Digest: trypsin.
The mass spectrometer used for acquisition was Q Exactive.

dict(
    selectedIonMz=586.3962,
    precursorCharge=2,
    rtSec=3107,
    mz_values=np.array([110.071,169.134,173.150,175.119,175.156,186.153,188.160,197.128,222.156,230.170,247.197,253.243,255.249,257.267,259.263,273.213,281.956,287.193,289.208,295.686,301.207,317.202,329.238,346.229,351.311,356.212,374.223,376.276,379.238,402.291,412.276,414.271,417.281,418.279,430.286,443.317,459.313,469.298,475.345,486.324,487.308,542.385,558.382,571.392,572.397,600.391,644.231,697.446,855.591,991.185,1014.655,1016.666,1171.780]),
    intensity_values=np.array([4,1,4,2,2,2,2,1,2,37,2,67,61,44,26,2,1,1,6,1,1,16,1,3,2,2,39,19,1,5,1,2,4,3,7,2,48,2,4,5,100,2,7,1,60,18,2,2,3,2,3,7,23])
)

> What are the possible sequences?
[TMT6plex]-SLGIPVK[TMT6plex]
Probability: 0.99

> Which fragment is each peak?
y1 at 376.276; y2 at 475.345; y3 at 572.397; y6 at 855.591; b1 at 317.202; b2 at 430.286; b3 at 487.308; b4 at 600.391; b5 at 697.446; b2-H2O at 412.276; b3-H2O at 469.298; a1 at 289.208; a2 at 402.291; a3 at 459.313; parent at 1171.780; PV-CO internal at 169.134; PV internal at 197.128; whole tag at 230.170

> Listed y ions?
y1, y2, y3 and y6.

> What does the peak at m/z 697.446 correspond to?
The ion observed at m/z 697.446 is b5. It represents the first 5 residues (SLGIP), charge 1+.

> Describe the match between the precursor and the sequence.
m/z (calc) = 586.3944; error = +3.1 ppm.

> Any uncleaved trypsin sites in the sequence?
Missed sites: 0.